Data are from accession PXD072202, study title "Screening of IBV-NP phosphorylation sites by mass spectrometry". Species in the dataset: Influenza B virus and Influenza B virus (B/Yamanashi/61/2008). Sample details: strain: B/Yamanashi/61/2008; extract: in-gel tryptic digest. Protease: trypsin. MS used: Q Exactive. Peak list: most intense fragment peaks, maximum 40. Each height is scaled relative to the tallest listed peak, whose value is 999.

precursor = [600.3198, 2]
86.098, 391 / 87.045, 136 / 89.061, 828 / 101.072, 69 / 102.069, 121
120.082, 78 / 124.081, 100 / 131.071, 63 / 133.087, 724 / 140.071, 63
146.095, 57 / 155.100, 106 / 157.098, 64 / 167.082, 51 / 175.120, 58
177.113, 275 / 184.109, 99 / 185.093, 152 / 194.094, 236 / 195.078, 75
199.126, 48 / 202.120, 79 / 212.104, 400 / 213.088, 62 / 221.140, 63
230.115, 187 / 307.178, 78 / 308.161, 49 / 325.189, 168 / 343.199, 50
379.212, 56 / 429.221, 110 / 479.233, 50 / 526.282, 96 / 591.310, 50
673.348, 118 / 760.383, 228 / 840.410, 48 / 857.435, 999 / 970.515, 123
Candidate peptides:
- QTIPSFFFGR (99%)
Mods: none | Matched intensity: 54% | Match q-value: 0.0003 | Neutral mass: 1198.625 Da
Ions assigned:
* 86.098 = immonium L/I
* 101.072 = a1
* 120.082 = immonium F
* 157.098 = internal-PS-CO
* 167.082 = internal-PS-H2O
* 175.120 = y1
* 185.093 = internal-PS
* 202.120 = a2
* 212.104 = b2-H2O
* 213.088 = b2-NH3
* 230.115 = b2
* 325.189 = b3-H2O
* 343.199 = b3
* 379.212 = y3
* 429.221 = y7++
* 479.233 = internal-PSFF
* 526.282 = y4
* 591.310 = precursor-H2O++
* 673.348 = y5
* 760.383 = y6
* 840.410 = y7-NH3
* 857.435 = y7
* 970.515 = y8